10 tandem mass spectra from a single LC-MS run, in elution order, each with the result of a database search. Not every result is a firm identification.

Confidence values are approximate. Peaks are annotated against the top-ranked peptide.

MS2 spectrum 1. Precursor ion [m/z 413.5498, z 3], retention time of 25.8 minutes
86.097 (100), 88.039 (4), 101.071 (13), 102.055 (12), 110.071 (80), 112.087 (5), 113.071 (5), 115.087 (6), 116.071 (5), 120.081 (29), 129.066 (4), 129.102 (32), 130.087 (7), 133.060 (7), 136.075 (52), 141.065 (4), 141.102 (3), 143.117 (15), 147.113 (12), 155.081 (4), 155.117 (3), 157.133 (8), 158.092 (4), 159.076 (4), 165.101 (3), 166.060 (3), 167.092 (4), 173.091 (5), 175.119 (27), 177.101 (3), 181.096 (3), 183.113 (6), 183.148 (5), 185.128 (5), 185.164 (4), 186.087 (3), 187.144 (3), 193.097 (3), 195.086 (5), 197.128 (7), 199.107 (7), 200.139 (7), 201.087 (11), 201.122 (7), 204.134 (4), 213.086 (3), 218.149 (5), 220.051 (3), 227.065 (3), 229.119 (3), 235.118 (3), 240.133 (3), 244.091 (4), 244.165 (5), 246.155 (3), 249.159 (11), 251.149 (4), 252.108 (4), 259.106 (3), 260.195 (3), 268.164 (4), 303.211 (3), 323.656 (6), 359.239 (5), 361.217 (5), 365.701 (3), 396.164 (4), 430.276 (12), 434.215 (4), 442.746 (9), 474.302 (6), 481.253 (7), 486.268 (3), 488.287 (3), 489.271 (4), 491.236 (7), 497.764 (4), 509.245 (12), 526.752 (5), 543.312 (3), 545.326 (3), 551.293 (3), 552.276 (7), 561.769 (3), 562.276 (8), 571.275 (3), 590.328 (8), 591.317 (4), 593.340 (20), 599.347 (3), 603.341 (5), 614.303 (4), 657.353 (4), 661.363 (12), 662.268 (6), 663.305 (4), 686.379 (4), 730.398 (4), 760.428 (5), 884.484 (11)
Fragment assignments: [(86.10, "immonium L/I"), (110.07, "immonium H"), (136.08, "immonium Y"), (175.12, "y1"), (593.34, "y5"), (509.25, "b6"), (430.28, "y4"), (157.13, "int AL-CO"), (491.24, "b6-H2O"), (481.25, "a6"), (201.12, "int SL"), (183.11, "int SL-H2O"), (323.66, "b7++"), (195.09, "b2"), (359.24, "y3"), (185.13, "int AL"), (112.09, "immonium R-NH3"), (158.09, "y1-NH3"), (252.11, "b3"), (730.40, "y6"), (396.16, "b5"), (251.15, "int LH"), (167.09, "a2"), (365.70, "y6++"), (246.16, "y2"), (551.29, "y11++")]
Suggested sequence: HGGGSLHYALAR, 99%

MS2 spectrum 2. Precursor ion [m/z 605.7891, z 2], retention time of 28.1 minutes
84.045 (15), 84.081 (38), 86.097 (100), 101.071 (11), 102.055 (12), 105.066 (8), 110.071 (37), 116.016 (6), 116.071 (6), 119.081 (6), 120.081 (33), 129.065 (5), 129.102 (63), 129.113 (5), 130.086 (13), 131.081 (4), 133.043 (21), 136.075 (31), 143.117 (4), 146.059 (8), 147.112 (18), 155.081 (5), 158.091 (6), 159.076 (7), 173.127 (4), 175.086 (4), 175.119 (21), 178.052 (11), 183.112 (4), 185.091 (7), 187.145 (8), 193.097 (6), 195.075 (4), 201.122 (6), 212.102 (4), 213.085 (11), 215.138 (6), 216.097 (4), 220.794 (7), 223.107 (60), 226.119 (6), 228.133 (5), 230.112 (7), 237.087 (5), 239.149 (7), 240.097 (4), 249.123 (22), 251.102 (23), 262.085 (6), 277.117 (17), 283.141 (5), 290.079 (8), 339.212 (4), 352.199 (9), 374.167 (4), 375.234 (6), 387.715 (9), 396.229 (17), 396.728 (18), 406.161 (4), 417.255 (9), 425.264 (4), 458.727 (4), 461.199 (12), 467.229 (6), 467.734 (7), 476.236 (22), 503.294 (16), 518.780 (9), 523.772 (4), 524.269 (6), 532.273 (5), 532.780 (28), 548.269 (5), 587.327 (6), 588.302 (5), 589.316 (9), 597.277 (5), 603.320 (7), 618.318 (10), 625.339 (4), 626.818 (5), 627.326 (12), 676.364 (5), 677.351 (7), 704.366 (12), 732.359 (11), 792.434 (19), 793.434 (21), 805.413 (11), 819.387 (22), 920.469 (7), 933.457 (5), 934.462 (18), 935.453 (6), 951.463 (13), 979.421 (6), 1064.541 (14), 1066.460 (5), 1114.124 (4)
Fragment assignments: [(129.10, "y1-H2O"), (84.08, "immonium K-NH3"), (120.08, "immonium F"), (249.12, "a2"), (934.46, "y8"), (147.11, "y1"), (277.12, "b2"), (84.05, "immonium E-H2O"), (130.09, "y1-NH3"), (102.06, "immonium E"), (704.37, "y6"), (805.41, "y7"), (417.26, "y3"), (603.32, "y5"), (467.73, "y8++"), (129.11, "immonium R"), (597.28, "p-NH3++"), (406.16, "b3"), (458.73, "y8-H2O++")]
Suggested sequence: FEETTADNRK, 85%

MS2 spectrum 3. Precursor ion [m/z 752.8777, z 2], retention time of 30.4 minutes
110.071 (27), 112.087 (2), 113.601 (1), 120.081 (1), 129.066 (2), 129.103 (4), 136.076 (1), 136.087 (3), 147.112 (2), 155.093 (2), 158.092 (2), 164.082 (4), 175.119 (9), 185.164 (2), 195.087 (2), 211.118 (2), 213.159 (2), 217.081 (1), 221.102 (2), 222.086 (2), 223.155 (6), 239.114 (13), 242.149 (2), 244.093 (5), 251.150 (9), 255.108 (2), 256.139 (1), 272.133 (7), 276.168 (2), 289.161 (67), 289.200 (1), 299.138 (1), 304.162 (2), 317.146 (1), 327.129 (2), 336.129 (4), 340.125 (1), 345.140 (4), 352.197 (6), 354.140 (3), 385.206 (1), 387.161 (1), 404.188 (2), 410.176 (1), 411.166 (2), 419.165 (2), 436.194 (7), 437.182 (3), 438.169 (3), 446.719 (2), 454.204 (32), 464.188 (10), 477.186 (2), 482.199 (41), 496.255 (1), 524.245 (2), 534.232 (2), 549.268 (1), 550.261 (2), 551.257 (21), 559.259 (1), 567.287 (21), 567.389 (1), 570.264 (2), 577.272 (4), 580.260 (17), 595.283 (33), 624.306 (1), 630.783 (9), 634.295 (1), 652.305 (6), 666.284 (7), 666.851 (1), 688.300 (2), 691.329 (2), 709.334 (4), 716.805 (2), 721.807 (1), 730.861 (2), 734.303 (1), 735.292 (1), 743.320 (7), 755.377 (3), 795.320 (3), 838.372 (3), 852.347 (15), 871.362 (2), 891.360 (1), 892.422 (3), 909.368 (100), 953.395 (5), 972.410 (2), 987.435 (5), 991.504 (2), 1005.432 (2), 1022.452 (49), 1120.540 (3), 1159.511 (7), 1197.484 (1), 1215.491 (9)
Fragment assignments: [(110.07, "immonium H"), (175.12, "y1"), (892.42, "y7"), (755.38, "y6"), (1120.54, "y9"), (446.72, "y7++"), (991.50, "y8"), (304.16, "y2"), (112.09, "immonium R-NH3"), (158.09, "y1-NH3"), (570.26, "y4"), (496.26, "y8++"), (666.85, "y11++"), (385.21, "b4")]
Suggested sequence: GDVIEVHGKHEER, 75%

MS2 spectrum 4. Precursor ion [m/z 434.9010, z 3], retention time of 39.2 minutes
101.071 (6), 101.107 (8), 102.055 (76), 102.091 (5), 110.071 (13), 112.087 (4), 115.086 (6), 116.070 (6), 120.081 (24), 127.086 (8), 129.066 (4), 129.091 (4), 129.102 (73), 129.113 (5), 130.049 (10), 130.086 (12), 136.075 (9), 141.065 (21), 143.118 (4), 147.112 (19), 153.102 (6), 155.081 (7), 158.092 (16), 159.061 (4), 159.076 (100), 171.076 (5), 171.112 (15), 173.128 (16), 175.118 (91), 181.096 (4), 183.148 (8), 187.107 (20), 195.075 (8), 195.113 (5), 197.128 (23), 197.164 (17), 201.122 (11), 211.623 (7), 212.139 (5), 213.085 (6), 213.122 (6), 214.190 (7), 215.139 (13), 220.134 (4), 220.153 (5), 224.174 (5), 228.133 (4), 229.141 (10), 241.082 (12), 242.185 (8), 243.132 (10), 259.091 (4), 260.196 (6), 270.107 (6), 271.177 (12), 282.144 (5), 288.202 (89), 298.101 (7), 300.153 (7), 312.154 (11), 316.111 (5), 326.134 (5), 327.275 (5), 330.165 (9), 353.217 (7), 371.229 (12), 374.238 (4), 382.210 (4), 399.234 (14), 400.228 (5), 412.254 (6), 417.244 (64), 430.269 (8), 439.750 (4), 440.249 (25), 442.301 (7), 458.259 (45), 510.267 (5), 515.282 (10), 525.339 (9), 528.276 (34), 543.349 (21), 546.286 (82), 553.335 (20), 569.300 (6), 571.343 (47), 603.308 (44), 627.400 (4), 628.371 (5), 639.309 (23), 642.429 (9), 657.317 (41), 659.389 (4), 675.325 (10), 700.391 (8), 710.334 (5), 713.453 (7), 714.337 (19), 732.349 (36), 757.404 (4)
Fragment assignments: [(175.12, "y1"), (288.20, "y2"), (546.29, "y4"), (102.06, "immonium E"), (417.24, "y3"), (571.34, "b5"), (458.26, "b4"), (732.35, "y5"), (528.28, "y4-H2O"), (440.25, "b4-H2O"), (543.35, "a5"), (553.34, "b5-H2O"), (714.34, "y5-H2O"), (158.09, "y1-NH3"), (173.13, "int SL-CO"), (399.23, "y3-H2O"), (215.14, "int IE-CO"), (241.08, "int EE-H2O"), (271.18, "y2-NH3"), (371.23, "b3"), (201.12, "int SL"), (312.15, "int IES-H2O"), (243.13, "int IE"), (330.17, "int IES"), (242.19, "b2"), (101.11, "a1"), (214.19, "a2"), (300.15, "int LE[+57.0215]"), (298.10, "int E[+57.0215]E-H2O"), (353.22, "b3-H2O"), (316.11, "int E[+57.0215]E"), (282.14, "int LE[+57.0215]-H2O"), (129.11, "immonium R"), (224.17, "b2-H2O"), (259.09, "int EE"), (757.40, "b6"), (112.09, "immonium R-NH3")]
Suggested sequence: KIESLE[+57.0215]EEIR, 70%

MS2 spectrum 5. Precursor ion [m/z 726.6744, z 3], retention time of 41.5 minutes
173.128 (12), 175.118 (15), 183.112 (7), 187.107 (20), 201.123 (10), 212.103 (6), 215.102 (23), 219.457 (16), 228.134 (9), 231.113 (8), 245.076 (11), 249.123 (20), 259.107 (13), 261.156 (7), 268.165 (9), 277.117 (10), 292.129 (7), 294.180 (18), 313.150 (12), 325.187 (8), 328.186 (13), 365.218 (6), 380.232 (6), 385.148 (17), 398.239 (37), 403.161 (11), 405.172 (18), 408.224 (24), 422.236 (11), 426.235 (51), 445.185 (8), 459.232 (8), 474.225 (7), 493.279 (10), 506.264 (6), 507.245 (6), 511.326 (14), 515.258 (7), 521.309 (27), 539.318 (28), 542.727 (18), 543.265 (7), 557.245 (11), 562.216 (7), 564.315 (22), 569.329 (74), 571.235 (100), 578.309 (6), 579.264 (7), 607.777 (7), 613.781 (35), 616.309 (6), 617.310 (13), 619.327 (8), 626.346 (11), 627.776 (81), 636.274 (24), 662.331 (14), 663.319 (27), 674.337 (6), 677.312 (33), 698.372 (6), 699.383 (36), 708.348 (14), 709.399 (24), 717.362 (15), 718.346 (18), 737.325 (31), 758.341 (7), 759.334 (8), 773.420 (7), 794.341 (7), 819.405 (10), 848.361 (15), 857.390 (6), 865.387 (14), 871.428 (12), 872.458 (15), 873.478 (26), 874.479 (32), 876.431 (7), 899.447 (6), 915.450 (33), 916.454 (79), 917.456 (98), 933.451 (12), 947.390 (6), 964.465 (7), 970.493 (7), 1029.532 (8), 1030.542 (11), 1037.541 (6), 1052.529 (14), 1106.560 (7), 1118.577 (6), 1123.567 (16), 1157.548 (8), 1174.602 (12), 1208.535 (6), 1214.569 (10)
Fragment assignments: [(737.33, "y8"), (636.27, "y7"), (187.11, "y2-NH3"), (848.36, "y9-NH3"), (865.39, "y9"), (871.43, "b7"), (1214.57, "b10"), (607.78, "b10++"), (758.34, "b6"), (543.27, "b9++"), (579.26, "y6"), (970.49, "b8"), (964.47, "y10"), (474.23, "y10-NH3++"), (1208.54, "y12"), (857.39, "b16++")]
Suggested sequence: KH[+57.0215]GC[+57.0215]AFLVDEVQTGGGC[+57.0215]TGK, 25%; or K[+57.0215]HGC[+57.0215]AFLVDEVQTGGGC[+57.0215]TGK, 5%
Localization is not certain.

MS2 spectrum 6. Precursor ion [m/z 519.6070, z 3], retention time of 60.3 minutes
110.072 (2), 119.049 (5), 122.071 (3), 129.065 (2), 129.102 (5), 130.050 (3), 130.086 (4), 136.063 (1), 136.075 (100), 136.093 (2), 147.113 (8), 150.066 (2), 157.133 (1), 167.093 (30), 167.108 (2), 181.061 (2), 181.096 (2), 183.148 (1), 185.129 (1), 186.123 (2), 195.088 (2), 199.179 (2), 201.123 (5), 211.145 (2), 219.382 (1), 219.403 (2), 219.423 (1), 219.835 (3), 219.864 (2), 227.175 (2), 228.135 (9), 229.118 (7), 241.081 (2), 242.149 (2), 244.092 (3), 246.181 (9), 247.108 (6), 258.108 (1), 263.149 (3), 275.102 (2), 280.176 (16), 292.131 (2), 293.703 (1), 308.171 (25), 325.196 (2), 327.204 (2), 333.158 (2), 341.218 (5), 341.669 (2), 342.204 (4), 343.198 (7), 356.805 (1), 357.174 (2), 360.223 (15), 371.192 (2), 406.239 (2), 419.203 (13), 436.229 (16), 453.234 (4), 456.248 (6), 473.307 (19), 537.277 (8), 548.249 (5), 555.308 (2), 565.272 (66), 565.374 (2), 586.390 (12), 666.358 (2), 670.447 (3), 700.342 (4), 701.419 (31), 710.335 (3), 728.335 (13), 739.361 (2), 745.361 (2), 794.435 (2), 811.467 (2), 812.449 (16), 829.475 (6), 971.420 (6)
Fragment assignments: [(136.08, "immonium Y"), (565.27, "b4"), (701.42, "y6"), (167.09, "a1"), (308.17, "b2"), (473.31, "y4"), (436.23, "b3"), (280.18, "a2"), (812.45, "y7-NH3"), (360.22, "y3"), (728.34, "b5"), (419.20, "b3-NH3"), (586.39, "y5"), (228.14, "int LN"), (246.18, "y2"), (147.11, "y1"), (537.28, "a4"), (229.12, "int DL"), (343.20, "y3-NH3"), (829.48, "y7"), (971.42, "b7"), (456.25, "int DLLN"), (548.25, "b4-NH3"), (201.12, "int DL-CO"), (341.22, "int LLN"), (129.10, "y1-H2O"), (342.20, "y6-H2O++"), (700.34, "a5"), (130.09, "y1-NH3"), (244.09, "int QD"), (371.19, "int LQE"), (811.47, "y7-H2O"), (292.13, "int YQ"), (199.18, "int LL-CO"), (327.20, "int LNV"), (242.15, "int LQ"), (406.24, "y7-H2O++"), (227.18, "int LL"), (357.17, "int QDL"), (110.07, "immonium H"), (195.09, "b1"), (293.70, "y5++"), (258.11, "int QE")]
Suggested sequence: [+57.0215]-HLQEYQDLLNVK, 75%; or H[+57.0215]LQEYQDLLNVK, 15%
Localization is not certain.

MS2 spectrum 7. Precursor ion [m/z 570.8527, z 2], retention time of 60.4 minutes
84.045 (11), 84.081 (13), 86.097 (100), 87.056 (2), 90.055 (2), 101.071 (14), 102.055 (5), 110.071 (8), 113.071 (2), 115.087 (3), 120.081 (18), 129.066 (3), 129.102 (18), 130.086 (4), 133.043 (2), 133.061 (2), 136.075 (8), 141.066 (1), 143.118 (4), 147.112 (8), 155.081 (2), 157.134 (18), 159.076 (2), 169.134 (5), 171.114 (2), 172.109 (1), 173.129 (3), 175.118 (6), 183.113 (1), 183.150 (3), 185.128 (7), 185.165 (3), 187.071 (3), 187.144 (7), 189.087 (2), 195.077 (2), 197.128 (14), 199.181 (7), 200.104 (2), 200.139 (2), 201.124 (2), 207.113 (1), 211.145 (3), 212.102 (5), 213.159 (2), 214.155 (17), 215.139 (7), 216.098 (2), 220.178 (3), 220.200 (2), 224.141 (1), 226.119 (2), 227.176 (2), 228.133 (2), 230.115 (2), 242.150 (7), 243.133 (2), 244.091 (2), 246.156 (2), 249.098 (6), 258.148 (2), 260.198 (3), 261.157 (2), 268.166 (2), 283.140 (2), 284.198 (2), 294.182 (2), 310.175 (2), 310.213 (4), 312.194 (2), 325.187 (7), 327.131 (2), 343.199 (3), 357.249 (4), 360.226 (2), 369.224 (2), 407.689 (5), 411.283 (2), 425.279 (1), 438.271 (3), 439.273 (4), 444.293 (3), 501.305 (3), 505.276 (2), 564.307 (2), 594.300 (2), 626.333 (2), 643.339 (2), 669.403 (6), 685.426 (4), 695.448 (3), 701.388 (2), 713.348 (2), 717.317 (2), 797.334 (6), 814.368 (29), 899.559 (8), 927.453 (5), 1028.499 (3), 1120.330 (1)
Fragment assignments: [(86.10, "immonium L/I"), (129.10, "y1-H2O"), (214.16, "a2"), (101.07, "a1"), (84.08, "immonium K-NH3"), (899.56, "y9"), (147.11, "y1"), (325.19, "b3-H2O"), (242.15, "b2"), (130.09, "y1-NH3"), (357.25, "y3"), (685.43, "y7"), (260.20, "y2"), (501.31, "y5"), (438.27, "b4-H2O"), (343.20, "b3"), (129.07, "b1"), (216.10, "int AGS"), (224.14, "b2-H2O")]
Suggested sequence: [+57.0215]-ALTLIAGSPLK, 70%

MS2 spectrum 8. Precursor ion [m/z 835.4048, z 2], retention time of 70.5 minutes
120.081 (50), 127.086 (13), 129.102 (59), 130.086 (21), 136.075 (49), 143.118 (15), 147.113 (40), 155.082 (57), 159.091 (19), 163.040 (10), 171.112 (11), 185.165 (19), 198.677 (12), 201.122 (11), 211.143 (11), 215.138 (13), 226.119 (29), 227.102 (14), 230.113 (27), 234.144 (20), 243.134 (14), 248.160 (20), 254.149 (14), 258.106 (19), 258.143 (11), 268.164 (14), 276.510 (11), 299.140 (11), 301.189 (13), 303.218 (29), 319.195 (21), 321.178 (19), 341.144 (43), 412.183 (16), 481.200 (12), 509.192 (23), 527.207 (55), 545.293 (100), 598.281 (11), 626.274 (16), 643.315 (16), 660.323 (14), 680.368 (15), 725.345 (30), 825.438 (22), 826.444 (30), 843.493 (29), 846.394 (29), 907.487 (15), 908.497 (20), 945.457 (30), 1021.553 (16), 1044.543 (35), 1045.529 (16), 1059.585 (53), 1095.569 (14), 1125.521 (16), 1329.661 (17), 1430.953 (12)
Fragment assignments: [(545.29, "y5"), (129.10, "y1-H2O"), (155.08, "b2"), (527.21, "b6"), (341.14, "b4"), (147.11, "y1"), (1044.54, "y9"), (725.35, "b8"), (945.46, "y8"), (226.12, "b3"), (846.39, "y7"), (509.19, "b6-H2O"), (319.20, "y3"), (130.09, "y1-NH3"), (248.16, "y2"), (258.11, "int ADA"), (159.09, "immonium W"), (1329.66, "y12"), (626.27, "b7"), (412.18, "b5"), (1125.52, "b11"), (227.10, "int PE"), (660.32, "y6"), (127.09, "a2"), (301.19, "y3-H2O"), (598.28, "a7")]
Suggested sequence: PGADADVVVWDPEATK, 99%

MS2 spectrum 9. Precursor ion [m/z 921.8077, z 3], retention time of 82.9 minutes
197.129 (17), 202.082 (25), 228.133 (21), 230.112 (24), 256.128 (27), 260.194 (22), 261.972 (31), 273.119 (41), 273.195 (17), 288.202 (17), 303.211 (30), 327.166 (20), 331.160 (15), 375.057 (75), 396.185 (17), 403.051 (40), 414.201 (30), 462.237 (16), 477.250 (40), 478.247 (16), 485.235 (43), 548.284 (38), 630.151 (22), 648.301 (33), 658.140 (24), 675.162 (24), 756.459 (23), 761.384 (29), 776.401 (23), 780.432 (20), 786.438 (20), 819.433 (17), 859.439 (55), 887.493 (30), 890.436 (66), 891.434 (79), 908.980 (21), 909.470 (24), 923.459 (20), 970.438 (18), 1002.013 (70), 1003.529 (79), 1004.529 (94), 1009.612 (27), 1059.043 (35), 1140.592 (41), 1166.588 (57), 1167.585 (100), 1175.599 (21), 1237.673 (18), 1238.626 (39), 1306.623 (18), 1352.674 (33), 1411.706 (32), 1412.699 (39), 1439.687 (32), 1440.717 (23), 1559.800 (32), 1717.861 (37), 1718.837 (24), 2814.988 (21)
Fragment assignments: [(1002.01, "y19++"), (1166.59, "y22-H2O++"), (859.44, "y17++"), (485.24, "b5"), (1717.86, "y17"), (648.30, "b6"), (1559.80, "y15"), (414.20, "b4"), (887.49, "y8"), (761.38, "b7"), (256.13, "b2"), (230.11, "int SAA"), (908.98, "y18++"), (228.13, "a2"), (1175.60, "y22++"), (327.17, "int PSAA"), (786.44, "y7"), (288.20, "y2"), (396.19, "b4-H2O")]
Suggested sequence: [+57.0215]-TPSAAYLWVGTGASEAEKTGAQELLR, 35%

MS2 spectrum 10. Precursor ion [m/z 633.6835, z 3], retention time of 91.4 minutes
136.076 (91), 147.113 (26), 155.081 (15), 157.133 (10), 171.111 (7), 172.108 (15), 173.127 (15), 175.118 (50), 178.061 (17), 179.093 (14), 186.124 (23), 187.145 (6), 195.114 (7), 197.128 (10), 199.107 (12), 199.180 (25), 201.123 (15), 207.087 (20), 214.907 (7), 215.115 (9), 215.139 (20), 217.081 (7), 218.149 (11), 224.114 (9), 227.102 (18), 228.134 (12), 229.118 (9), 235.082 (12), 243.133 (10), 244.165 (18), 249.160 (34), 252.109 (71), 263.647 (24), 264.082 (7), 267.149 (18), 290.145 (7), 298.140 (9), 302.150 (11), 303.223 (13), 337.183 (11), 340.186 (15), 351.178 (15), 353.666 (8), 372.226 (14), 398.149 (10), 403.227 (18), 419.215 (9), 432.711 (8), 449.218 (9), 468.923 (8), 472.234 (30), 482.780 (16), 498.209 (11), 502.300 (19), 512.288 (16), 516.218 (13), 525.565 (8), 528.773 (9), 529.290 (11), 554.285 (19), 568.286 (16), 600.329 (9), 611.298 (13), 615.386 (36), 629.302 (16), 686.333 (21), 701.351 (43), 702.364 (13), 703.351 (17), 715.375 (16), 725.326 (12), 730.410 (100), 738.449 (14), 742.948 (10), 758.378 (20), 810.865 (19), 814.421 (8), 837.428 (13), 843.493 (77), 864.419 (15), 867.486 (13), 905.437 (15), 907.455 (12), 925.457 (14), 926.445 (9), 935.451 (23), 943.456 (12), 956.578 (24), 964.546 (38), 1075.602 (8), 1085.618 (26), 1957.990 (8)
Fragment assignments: [(730.41, "y6"), (136.08, "immonium Y"), (843.49, "y7"), (252.11, "b2"), (175.12, "y1"), (615.39, "y5"), (472.23, "b8++"), (1085.62, "y9"), (956.58, "y8"), (186.12, "int GK"), (686.33, "b6"), (215.14, "int TI"), (502.30, "y4"), (403.23, "y3"), (629.30, "b5"), (201.12, "int ID-CO"), (925.46, "b8-H2O"), (611.30, "b5-H2O"), (516.22, "b4"), (943.46, "b8"), (498.21, "b4-H2O"), (197.13, "int TI-H2O"), (243.13, "int EI"), (742.95, "y13++"), (528.77, "b9++"), (926.45, "b8-NH3"), (229.12, "int ID"), (224.11, "a2"), (814.42, "b7"), (290.15, "y2"), (171.11, "int IG"), (187.15, "int TI-CO")]
Suggested sequence: [+57.0215]-GHYTIGKEIIDLVLDR, 65%; or GH[+57.0215]YTIGKEIIDLVLDR, 10%
Localization is not certain.

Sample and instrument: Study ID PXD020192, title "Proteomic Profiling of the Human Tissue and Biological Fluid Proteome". This sample is of Homo sapiens origin. Label-free LC-MS/MS profiling of the normal human proteome across histologically normal tissues and organs collected at autopsy, combined with biological fluid data from healthy individuals. Tissues were pooled by tissue type and processed in duplicate; the runs here cover two brain regions. The sample: material: medulla oblongata; clinical group: normal. Proteins were subjected to digestion with trypsin. Instrument = Q Exactive HF; fragmentation = HCD.